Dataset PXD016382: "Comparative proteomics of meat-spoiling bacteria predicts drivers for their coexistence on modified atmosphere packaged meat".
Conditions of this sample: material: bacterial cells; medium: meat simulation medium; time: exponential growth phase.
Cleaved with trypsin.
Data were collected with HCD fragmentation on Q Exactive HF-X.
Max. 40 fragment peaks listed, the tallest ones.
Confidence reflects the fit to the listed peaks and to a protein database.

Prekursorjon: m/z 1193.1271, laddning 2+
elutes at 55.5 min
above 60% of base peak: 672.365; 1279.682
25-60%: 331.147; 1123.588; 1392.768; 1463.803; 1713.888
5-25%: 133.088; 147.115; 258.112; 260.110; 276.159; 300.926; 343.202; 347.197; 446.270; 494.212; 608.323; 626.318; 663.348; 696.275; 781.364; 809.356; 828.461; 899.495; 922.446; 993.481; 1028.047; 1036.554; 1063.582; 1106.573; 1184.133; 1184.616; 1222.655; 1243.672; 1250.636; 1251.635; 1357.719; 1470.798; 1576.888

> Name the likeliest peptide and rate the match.
1. MQAYSDILAIGVSHAGVPEVAEK: 99%

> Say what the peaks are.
{"147.115": "y1+", "276.159": "y2+", "347.197": "y3+", "446.270": "y4+", "672.365": "y6+", "828.461": "y8+", "899.495": "y9+", "1036.554": "y10+", "1123.588": "y11+", "1222.655": "y12+", "1279.682": "y13+", "1392.768": "y14+", "1463.803": "y15+", "1576.888": "y16+", "1028.047": "y20++", "1063.582": "y21++", "260.110": "b2+", "331.147": "b3+", "494.212": "b4+", "696.275": "b6+", "809.356": "b7+", "922.446": "b8+", "993.481": "b9+", "1106.573": "b10+", "1713.888": "b17+", "781.364": "a7+", "1184.616": "precursor-NH3++"}